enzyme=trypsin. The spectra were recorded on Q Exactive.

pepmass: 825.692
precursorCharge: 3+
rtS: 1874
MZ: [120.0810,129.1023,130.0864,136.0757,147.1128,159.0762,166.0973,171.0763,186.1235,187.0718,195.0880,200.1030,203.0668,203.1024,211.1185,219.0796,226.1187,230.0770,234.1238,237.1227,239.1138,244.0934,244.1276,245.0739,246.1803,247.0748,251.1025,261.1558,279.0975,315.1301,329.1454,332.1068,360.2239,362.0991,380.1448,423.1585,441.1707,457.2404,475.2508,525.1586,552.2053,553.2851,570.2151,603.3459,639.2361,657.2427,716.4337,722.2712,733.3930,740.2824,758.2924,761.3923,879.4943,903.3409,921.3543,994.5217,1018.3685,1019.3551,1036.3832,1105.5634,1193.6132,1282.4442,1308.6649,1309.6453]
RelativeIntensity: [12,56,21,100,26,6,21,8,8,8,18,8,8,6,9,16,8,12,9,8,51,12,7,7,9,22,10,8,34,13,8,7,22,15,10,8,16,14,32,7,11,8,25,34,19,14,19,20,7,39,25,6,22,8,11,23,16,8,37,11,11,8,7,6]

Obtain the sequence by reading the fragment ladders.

For the precursor at m/z 825.692 in charge state 3+, the neutral mass is 2474.054 Da.

With water plus a proton (19.018) as the starting point, the y ladder from the C-terminus reads:
y1 147.1128: +128.0950 = K
y2 246.1803: +99.0675 = V
y3 360.2239: +114.0436 = N
y4 475.2508: +115.0269 = D
y5 603.3459: +128.0951 = K
y6 716.4337: +113.0878 = L/I
y7 879.4943: +163.0606 = Y
y8 994.5217: +115.0274 = D
y10 1193.6132: +199.0915 = a gap that could be A + Q
From the final y ion to the whole peptide (MH+): 1281.45 = an open gap

We read the b series from the N-terminus, starting from a proton (1.007):
b2 239.1138: +238.1065 = a gap that could be H + T
b4 441.1707: +202.0569 = a gap that could be D + S
b5 570.2151: +129.0444 = E
b6 657.2427: +87.0276 = S
b7 758.2924: +101.0497 = T
b8 921.3543: +163.0619 = Y
b9 1036.3832: +115.0289 = D
b11 1282.4442: +246.0610 = a gap that could be D + M

Together the steps give [238.1065 Da][202.0569 Da]ESTYD[246.0610 Da][199.0915 Da]DYLKDNVK, with each open stretch written as its mass. L is written for L/I.

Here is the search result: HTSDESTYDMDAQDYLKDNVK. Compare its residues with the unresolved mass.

HT weighs 238.107, for the gap of 238.1065.
SD weighs 202.059, for the gap of 202.0569.
MD weighs 246.067, for the gap of 246.0610.
AQ weighs 199.096, for the gap of 199.0915.
The peptide's calculated mass is 2474.054 Da.

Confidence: 0.99
Assigned peaks:
147.11  y1+
246.18  y2+
360.22  y3+
475.25  y4+
603.35  y5+
716.43  y6+
879.49  y7+
994.52  y8+
1193.61  y10+
239.11  b2+
441.17  b4+
570.22  b5+
657.24  b6+
758.29  b7+
921.35  b8+
1036.38  b9+
1282.44  b11+
129.10  y1-H2O+
130.09  y1-NH3+
457.24  y4-H2O+
1105.56  y9-NH3+
553.29  y9-NH3++
423.16  b4-H2O+
552.21  b5-H2O+
639.24  b6-H2O+
740.28  b7-H2O+
903.34  b8-H2O+
1018.37  b9-H2O+
211.12  a2+
159.08  internal-DA-CO
187.07  internal-DA
200.10  internal-AQ
203.07  internal-SD
219.08  internal-DM-CO
230.08  internal-DN
244.09  internal-QD
244.13  internal-KD
247.07  internal-DM
251.10  internal-YD-CO
279.10  internal-YD
315.13  internal-DAQ
329.15  internal-DNV
332.11  internal-SDE
362.10  internal-DMD
380.14  internal-TYD
136.08  immonium Y